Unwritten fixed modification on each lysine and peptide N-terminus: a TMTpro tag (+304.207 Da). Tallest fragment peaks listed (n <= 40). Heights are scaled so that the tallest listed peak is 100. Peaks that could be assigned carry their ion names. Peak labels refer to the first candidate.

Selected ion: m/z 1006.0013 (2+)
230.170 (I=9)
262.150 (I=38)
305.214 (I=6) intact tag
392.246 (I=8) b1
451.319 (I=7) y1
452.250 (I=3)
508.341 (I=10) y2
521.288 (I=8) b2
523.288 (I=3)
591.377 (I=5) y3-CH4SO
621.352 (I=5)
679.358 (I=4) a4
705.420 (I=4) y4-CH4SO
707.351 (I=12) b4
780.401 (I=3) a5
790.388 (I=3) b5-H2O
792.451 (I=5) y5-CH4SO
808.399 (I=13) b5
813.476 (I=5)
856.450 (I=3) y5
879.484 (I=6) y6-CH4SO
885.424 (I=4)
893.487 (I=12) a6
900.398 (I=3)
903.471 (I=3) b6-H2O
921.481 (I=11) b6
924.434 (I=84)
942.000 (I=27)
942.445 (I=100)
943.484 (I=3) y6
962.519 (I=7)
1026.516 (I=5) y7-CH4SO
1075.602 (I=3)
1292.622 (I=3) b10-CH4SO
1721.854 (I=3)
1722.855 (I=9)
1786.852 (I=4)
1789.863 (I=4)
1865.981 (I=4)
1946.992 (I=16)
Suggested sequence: SEGETIM[Oxidation]SSNM[Oxidation]GK
Posterior probability: 0.99
Molecular formula: C69[13C]14H141N17[15N]4O31S2 | Theoretical neutral mass: 2009.9895 Da | Precursor mass error: -0.7 ppm | Matched intensity: 29% | Bonds covered: 9 of 12 | Protein: Coatomer subunit delta (Arcn1, Q5XJY5) | Protein's organism: Mus musculus

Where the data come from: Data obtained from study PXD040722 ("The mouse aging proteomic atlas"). The sample material stems from Mus musculus. Conditions of this sample: strain: C57BL/6J; genotype: wild type; mixed in run: ages 6, 15, 24 and 30 months. Digestion protease: trypsin. Data were collected on Orbitrap Fusion Lumos.